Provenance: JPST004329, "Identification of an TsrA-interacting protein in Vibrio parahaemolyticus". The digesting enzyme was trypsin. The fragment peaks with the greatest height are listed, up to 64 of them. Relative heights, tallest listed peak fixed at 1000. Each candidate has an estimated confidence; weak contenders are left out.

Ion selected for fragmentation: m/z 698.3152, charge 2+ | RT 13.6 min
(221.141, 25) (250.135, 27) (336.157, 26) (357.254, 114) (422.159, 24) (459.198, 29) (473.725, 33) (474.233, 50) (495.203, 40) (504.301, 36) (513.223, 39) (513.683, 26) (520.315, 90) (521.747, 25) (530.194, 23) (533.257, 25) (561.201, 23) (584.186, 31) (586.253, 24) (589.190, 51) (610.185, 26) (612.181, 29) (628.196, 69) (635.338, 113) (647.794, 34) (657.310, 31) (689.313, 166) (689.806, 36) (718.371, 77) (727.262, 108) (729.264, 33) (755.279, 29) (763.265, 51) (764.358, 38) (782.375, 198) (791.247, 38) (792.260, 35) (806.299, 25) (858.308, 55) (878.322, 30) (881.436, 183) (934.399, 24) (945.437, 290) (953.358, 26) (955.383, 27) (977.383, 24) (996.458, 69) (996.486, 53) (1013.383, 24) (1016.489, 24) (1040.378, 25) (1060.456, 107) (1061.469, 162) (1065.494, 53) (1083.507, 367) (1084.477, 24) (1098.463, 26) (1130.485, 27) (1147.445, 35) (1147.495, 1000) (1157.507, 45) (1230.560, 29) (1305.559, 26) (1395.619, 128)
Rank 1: TFSDYM[+15.9949]DYPLK
Est. probability: 99%
Other candidates: none in contention
PTMs: oxidation on M6
Molecular formula: C64H90N12O21S
Cleavages seen: 8 of 10
Observed mass: 1394.616 Da
Order not fixed by the main ion series: P9-K11
Peaks accounted for: 336.157 is b3+, 357.254 is y3+, 520.315 is y4+, 635.338 is y5+, 647.794 is y10++, 689.313 is parent-H2O++, 689.806 is parent-NH3++, 764.358 is y6-H2O+, 782.375 is y6+, 858.308 is b7-H2O+, 881.436 is y7-CH4SO+, 945.437 is y7+, 1060.456 is y8+, 1130.485 is y9-NH3+, 1147.495 is y9+, 1230.560 is y10-CH4SO+, 1395.619 is parent+